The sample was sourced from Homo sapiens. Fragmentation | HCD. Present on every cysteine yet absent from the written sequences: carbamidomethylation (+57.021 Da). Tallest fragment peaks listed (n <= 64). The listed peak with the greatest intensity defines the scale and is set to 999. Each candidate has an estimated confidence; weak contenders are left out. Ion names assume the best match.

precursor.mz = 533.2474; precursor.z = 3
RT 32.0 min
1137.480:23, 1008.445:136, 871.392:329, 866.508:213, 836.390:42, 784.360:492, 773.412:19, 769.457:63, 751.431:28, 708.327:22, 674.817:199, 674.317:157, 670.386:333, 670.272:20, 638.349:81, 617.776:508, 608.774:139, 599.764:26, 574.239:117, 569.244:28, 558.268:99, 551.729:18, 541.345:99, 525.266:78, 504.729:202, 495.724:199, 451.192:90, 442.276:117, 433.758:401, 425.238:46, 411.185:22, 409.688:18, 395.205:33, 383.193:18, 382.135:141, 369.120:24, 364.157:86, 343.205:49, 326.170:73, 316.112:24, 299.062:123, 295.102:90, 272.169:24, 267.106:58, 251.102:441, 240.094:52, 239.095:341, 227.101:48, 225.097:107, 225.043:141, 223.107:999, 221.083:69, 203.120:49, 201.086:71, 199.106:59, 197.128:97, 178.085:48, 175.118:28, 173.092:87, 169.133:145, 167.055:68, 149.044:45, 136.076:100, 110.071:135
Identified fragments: y1 +R 175.118 | y3 +YG 395.205 | y4 +Y 558.268 | y6 +PE 784.360 | y7 +S 871.392 | y8 +H 1008.445 | y8^2+ 504.729 | y9 +E 1137.480 | y9^2+ 569.244 | y10^2+ +P 617.776 | y11^2+ +I 674.317 | b2 +SY 251.102 | y5-NH3 670.272 | y8-H2O^2+ 495.724 | y10-H2O^2+ 608.774 | a2 223.107 | int. PE-CO 199.106 | int. HS 225.097 | int. PE 227.101 | int. EH 267.106 | int. PEHS 451.192 | imm. H 110.071 | imm. Y 136.076 | y11^2+ 13C 674.817
Hits:
- SYIPEHSPEYYGR [confident]
Modified residues: none
Formula: C73H100N18O23
Calculated mass: 1596.7209 Da
Precursor error: -0.3 ppm
Matched intensity: 56%
Protein: Homeobox protein Hox-C4 (HOXC4, P09017)
Location: 27-39
Organism: Homo sapiens